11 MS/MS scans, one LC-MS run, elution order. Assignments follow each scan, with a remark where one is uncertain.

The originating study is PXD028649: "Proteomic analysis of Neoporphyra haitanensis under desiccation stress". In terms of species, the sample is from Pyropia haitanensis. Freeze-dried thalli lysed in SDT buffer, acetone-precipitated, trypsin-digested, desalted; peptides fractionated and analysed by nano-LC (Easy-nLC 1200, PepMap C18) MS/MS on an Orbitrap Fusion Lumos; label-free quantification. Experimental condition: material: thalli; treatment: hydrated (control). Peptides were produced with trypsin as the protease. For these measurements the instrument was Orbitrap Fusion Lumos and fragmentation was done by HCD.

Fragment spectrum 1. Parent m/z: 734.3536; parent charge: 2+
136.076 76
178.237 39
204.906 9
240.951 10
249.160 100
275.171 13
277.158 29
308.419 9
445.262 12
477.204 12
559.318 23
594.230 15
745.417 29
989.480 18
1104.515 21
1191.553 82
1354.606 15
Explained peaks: none made
Candidates, best first: no confident match

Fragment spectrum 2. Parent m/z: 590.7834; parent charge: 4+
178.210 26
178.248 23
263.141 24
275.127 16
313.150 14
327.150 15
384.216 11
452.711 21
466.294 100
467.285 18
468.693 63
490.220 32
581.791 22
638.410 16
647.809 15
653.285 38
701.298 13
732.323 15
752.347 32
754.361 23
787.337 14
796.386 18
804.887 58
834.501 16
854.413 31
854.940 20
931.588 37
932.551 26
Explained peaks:
* 754.361 = y15^2
* 804.887 = y16^2
* 854.413 = y17^2
* 275.127 = b2
* 490.220 = b4
* 653.285 = b5
* 752.347 = b6
* 647.809 = b11^2
* 581.791 = y12-H2O^2
* 796.386 = y16-NH3^2
Candidates, best first:
1) HHNTYVTNVNNVLAGENGGALK and a calcium ion in place of two protons (+37.947 Da), position not fixed by the fragments [0.40]
2) something unlisted [0.60]

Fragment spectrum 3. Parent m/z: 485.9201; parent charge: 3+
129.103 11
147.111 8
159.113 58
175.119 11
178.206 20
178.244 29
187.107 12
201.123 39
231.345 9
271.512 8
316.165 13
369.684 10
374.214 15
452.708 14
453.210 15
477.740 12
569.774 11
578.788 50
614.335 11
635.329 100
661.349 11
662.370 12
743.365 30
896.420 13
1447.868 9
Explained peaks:
* 175.119 = y1
* 374.214 = y4
* 477.740 = y10^2
* 578.788 = y12^2
* 635.329 = y13^2
* 187.107 = b2
* 569.774 = y12-H2O^2
* 159.113 = a2
* 201.123 = internal IS
Candidates, best first:
1) SVITTTISAADAAGR, carrying a sodium ion in place of a proton (+21.982 Da) at an undetermined site [0.40]
2) something unlisted [0.60]

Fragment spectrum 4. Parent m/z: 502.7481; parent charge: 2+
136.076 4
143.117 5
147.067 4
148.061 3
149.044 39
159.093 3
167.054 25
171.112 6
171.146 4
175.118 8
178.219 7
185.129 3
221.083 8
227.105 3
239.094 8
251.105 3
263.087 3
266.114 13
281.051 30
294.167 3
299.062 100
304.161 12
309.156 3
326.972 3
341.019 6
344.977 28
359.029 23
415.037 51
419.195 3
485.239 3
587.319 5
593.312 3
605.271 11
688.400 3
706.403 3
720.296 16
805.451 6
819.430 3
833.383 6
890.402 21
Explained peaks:
* 175.118 = y1
* 304.161 = y2
* 419.195 = y3
* 605.271 = y4
* 720.296 = y5
* 833.383 = y6
* 890.402 = y7
* 171.112 = b2
* 143.117 = a2
* 159.093 = immonium W
Candidates, best first:
1) LGLDWDER via the M+1 peak [0.99]
Mods: none
Monoisotopic mass: 1002.4771 Da
Backbone bonds with an ion: 7 of 7
Order not fixed by the main ion series: none

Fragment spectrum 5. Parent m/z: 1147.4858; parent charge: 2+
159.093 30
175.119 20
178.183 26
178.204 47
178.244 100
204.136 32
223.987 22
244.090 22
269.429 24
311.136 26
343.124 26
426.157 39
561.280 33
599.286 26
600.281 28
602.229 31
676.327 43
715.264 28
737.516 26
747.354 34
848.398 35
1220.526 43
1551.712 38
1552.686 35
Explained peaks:
* 204.136 = y2
* 561.280 = y5
* 676.327 = y6
* 747.354 = y7
* 848.398 = y8
* 1220.526 = y12
* 311.136 = b3-H2O
* 426.157 = b4-H2O
* 159.093 = immonium W
Candidates, best first:
1) EAQDWLDESGEDATADDLEGK [0.90]
Mods: none
Monoisotopic mass: 2292.9506 Da
Backbone bonds with an ion: 6 of 20
Order not fixed by the main ion series: E1-S9, G10-A13, D17-E19, G20-K21

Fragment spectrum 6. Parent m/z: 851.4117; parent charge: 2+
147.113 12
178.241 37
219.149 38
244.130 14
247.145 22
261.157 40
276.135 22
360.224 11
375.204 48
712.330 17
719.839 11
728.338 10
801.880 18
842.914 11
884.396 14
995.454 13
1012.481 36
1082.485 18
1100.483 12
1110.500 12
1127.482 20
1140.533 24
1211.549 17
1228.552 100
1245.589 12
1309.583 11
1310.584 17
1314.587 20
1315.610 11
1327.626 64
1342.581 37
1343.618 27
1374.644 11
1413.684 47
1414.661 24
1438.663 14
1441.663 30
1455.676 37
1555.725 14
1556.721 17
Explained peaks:
* 147.113 = y1
* 261.157 = y2
* 360.224 = y3
* 1012.481 = y9
* 1127.482 = y10
* 1228.552 = y11
* 1327.626 = y12
* 1455.676 = y13
* 728.338 = y13^2
* 801.880 = y14^2
* 247.145 = b2
* 375.204 = b3
* 1140.533 = b10
* 1342.581 = b12
* 1441.663 = b13
* 1555.725 = b14
* 244.130 = y2-NH3
* 995.454 = y9-NH3
* 1309.583 = y12-H2O
* 1310.584 = y12-NH3
* 1438.663 = y13-NH3
* 719.839 = y13-NH3^2
* 219.149 = a2
* 276.135 = internal FQ
* 1556.721 = b14+i
Candidates, best first:
1) VFQVTDGEIEMAVNK, carrying a sodium ion in place of a proton (+21.982 Da) at an undetermined site [0.90]

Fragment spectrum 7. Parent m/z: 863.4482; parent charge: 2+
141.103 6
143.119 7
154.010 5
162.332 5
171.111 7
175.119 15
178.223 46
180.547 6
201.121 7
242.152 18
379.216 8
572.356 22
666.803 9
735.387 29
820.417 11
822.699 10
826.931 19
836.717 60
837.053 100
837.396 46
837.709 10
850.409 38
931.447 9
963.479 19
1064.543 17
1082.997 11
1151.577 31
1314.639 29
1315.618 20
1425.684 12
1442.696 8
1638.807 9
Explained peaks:
* 175.119 = y1
* 379.216 = y3
* 735.387 = y6
* 850.409 = y7
* 963.479 = y8
* 1064.543 = y9
* 1151.577 = y10
* 1314.639 = y11
* 1442.696 = y12
* 171.111 = b2
* 1425.684 = y12-NH3
* 143.119 = a2
Candidates, best first:
1) GIIQYSTIN[Deamidated]NLEFGR [0.95]
Mods: deamidation on N9
Monoisotopic mass: 1724.8733 Da
Backbone bonds with an ion: 10 of 14
Order not fixed by the main ion series: G1-I2, N10-E12, F13-G14

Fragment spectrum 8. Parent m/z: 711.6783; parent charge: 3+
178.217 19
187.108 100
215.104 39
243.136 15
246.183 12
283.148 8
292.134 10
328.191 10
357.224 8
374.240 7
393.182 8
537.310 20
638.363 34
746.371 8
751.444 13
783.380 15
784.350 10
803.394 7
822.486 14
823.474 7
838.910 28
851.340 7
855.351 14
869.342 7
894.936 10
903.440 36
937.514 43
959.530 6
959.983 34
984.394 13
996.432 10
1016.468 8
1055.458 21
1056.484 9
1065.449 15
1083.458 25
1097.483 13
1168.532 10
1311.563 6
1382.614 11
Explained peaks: none made
Candidates, best first: no confident match

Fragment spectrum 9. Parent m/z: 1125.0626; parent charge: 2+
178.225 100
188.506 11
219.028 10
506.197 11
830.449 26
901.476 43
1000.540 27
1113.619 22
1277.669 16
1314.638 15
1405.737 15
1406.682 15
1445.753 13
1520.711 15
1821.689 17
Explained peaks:
* 830.449 = y7
* 901.476 = y8
* 1000.540 = y9
* 1113.619 = y10
* 1405.737 = y12
Candidates, best first:
1) VVGATGPM[Oxidation]DEYLVAGLEEINR [0.90]
Mods: oxidation on M8
Monoisotopic mass: 2248.1045 Da
Backbone bonds with an ion: 5 of 20
Order not fixed by the main ion series: V1-D9, E10-Y11, G15-R21

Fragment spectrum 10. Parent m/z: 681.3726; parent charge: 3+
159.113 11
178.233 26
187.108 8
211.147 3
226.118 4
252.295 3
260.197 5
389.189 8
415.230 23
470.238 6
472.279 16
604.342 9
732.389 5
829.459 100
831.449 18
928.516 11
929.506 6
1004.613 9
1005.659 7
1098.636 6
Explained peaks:
* 604.342 = y5
* 732.389 = y6
* 829.459 = y7
* 415.230 = y7^2
* 928.516 = y8
* 1098.636 = y10
* 187.108 = b2
* 389.189 = b4
* 470.238 = b5-H2O
* 159.113 = a2
* 226.118 = internal PQ
Candidates, best first:
1) SVMAVVDQ[Deamidated]LGLVPQTQSIR [0.85]
2) SVMAVVDQLGLVPQTQSIR via the M+1 peak [0.05]
Mods: deamidation on Q8
Monoisotopic mass: 2041.0878 Da
Backbone bonds with an ion: 7 of 18
Order not fixed by the main ion series: S1-V2, M3-A4, V5-L9, G10-L11, T15-R19

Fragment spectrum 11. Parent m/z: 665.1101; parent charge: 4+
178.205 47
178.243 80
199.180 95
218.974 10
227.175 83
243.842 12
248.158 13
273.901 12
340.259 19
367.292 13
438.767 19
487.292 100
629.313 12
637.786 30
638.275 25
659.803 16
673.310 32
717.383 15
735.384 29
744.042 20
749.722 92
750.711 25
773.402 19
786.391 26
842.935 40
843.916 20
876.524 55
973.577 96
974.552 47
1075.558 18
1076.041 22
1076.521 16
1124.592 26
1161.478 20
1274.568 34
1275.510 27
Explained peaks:
* 248.158 = y2
* 876.524 = y8
* 438.767 = y8^2
* 973.577 = y9
* 487.292 = y9^2
* 1075.558 = y20^2
* 749.722 = y21^3
* 773.402 = y22^3
* 227.175 = b2
* 340.259 = b3
* 786.391 = b15^2
* 842.935 = b16^2
* 199.180 = a2
Candidates, best first:
1) LLLAPGEEDEKPAGLIPPLTFGLTK plus a calcium ion in place of two protons (+37.947 Da), site not determined [0.40]
2) something unlisted [0.60]